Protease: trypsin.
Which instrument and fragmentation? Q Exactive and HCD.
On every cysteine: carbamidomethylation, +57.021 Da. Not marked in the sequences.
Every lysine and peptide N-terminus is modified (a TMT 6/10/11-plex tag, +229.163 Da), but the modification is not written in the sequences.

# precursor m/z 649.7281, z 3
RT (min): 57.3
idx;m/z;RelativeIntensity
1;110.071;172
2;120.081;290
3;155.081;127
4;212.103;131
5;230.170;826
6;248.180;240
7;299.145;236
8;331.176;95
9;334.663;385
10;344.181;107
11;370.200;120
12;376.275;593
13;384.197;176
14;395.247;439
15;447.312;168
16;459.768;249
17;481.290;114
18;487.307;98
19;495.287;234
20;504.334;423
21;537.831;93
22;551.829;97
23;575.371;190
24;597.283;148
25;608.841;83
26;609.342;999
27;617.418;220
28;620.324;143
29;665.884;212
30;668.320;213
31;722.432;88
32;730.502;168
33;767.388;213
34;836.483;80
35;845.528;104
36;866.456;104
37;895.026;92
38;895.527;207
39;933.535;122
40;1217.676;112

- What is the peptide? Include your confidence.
  SKDEALDLIQK
How sure: very strong

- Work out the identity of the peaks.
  {"230.170": "whole tag", "376.275": "y1", "395.247": "b3 2+", "459.768": "b4 2+", "487.307": "y2-NH3", "495.287": "b5 2+", "504.334": "y2", "551.829": "b6 2+", "609.342": "b7 2+", "617.418": "y3", "665.884": "b8 2+", "722.432": "b9 2+", "730.502": "y4", "845.528": "y5", "1217.676": "b7"}